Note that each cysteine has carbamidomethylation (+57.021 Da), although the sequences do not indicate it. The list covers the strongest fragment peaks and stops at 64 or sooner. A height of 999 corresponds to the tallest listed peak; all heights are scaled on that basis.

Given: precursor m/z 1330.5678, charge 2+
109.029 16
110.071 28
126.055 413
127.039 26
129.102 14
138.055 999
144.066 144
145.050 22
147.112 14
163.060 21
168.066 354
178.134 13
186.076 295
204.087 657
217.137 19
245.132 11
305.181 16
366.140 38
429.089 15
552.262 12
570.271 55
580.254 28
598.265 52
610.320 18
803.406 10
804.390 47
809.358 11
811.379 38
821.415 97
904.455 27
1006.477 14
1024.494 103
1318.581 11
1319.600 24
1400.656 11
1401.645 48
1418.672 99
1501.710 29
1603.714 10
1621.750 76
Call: IMESHPNGTFSAK carrying about 1241 Da of N-glycan of unsettled composition
Conf.: very likely
Peaks accounted for: 110.071 = imm. H, 129.102 = y1-H2O, 138.055 = ox HexNAc fragment, 144.066 = ox HexNAc fragment, 147.112 = y1, 168.066 = ox HexNAc-2H2O, 186.076 = ox HexNAc-H2O, 204.087 = ox HexNAc, 217.137 = a2, 245.132 = b2, 305.181 = y3, 366.140 = ox HexHexNAc, 570.271 = a5, 580.254 = b5-H2O, 598.265 = b5, 610.320 = y6, 803.406 = y8-H2O, 804.390 = y8-NH3, 809.358 = b7, 811.379 = Y1++, 821.415 = y8, 1418.672 = Y0, 1621.750 = Y1

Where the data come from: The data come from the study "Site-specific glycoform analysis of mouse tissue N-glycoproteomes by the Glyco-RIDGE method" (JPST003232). Species sampled: Mus musculus. The sample: material: spleen. Proteolysis: trypsin. The instrument used was LTQ Orbitrap Velos.